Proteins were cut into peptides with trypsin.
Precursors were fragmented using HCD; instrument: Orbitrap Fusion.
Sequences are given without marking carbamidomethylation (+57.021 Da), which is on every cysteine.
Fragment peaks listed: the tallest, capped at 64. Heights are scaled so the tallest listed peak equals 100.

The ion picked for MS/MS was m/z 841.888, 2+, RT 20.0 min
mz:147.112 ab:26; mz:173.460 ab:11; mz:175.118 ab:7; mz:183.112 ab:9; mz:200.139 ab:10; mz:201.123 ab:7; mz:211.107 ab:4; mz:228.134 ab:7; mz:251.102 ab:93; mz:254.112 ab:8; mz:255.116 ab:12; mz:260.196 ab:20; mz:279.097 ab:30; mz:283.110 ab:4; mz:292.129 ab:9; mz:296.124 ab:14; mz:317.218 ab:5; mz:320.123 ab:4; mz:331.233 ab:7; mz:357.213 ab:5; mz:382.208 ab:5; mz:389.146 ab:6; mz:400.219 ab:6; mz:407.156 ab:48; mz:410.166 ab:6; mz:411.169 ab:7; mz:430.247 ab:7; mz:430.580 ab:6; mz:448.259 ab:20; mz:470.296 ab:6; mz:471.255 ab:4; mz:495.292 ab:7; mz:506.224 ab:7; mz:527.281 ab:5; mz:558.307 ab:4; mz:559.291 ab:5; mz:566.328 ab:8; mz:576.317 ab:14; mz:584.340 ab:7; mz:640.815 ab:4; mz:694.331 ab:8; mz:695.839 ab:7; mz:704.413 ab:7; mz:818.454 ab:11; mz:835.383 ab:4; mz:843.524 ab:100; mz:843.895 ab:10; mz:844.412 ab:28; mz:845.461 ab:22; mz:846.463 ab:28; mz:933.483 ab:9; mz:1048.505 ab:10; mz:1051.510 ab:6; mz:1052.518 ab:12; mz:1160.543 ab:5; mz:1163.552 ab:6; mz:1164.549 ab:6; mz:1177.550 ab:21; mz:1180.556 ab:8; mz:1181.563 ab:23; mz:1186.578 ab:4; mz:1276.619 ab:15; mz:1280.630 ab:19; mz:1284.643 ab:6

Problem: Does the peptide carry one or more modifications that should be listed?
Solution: No reportable modification.

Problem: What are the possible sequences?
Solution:
  DYQVEDDNKQGMIK, 0.99

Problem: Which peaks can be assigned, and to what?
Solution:
m/z 147.112: y1
m/z 200.139: internal-QV-28
m/z 228.134: internal-QV
m/z 251.102: a2
m/z 260.196: y2
m/z 279.097: b2
m/z 292.129: internal-YQ
m/z 389.146: b3-18
m/z 407.156: b3
m/z 430.247: y4-18
m/z 448.259: y4
m/z 506.224: b4
m/z 559.291: y5-17
m/z 576.317: y5
m/z 694.331: y12-17^2
m/z 704.413: y6
m/z 818.454: y7
m/z 933.483: y8
m/z 1048.505: y9
m/z 1177.550: y10
m/z 1276.619: y11